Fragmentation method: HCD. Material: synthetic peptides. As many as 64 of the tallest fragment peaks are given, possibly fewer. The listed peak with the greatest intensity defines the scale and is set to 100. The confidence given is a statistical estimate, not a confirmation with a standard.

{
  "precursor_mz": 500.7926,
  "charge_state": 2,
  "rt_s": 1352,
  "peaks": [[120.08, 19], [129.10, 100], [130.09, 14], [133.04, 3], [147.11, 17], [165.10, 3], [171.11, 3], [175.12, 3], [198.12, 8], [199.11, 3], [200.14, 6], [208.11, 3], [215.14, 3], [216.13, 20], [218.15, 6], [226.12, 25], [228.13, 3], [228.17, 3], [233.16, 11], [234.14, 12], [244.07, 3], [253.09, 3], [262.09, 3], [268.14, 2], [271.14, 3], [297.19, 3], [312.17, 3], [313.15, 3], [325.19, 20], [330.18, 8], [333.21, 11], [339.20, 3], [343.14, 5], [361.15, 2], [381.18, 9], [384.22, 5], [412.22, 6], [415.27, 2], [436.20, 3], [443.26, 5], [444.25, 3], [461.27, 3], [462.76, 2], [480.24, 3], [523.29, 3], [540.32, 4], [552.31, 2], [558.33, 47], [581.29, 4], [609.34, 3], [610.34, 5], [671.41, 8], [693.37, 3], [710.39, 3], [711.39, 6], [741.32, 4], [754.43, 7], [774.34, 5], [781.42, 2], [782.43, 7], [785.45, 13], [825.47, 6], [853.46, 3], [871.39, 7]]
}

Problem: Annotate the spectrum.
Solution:
129.10	y1-H2O
558.33	y5
216.13	b2
325.19	int. NLP
147.11	y1
130.09	y1-NH3
785.45	y7
234.14	y2
333.21	y3
330.18	b3
671.41	y6
198.12	b2-H2O
412.22	int. PQVS
443.26	b4
384.22	b7++
540.32	b5
313.15	b3-NH3
199.11	b2-NH3
339.20	int. LPQ
461.27	y4
523.29	b5-NH3
312.17	b3-H2O
444.25	y4-NH3
415.27	a4

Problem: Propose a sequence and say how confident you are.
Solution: SKNLPQVSK
Probability correct: 0.99

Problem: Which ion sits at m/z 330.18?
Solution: The identity of the m/z 330.18 peak is b3: the first 3 residues (SKN), charge 1+.

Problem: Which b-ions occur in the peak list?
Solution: b2, b3, b4, b5 and b7.

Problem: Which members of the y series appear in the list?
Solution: y1, y2, y3, y4, y5, y6 and y7.

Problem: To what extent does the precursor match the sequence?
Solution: The expected m/z is 500.7929, making the error -0.6 ppm.